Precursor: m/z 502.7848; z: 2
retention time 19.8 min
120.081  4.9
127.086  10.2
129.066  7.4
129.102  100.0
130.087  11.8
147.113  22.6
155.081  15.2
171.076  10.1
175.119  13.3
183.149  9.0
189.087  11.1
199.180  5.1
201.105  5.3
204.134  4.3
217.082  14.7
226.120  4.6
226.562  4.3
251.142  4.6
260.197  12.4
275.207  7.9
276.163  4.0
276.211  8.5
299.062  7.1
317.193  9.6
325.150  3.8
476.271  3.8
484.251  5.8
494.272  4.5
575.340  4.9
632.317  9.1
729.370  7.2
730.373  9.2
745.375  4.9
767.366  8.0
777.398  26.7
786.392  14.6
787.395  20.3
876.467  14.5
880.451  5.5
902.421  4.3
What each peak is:
ion	m/z
y1	147.113
y2	260.197
y4	476.271
y5	575.340
y7	777.398
y8	876.467
b7	745.375
y1-H2O	129.102
y1-NH3	130.087
precursor-NH3^2	494.272
Potential peptides:
- KVSDVSELK (high, 99%)
Molecular formula: C43H77N11O16; Calculated mass: 1003.5550 Da; Precursor error: +0.1 ppm; Cleavages seen: 6 of 8; Source protein: Glycosyl hydrolase-like 10 domain-containing protein (Ferpe_1019, H9UC85); Protein positions: 290-298; Order taken from the database: S3-D4, S6-E7

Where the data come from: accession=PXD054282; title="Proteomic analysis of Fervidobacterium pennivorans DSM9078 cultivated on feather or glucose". Source organism: Fervidobacterium pennivorans DSM 9078. Sample conditions: strain: DSM 9078; genome: CP003260. The proteins had been digested by trypsin. Recorded on Orbitrap Exploris 480.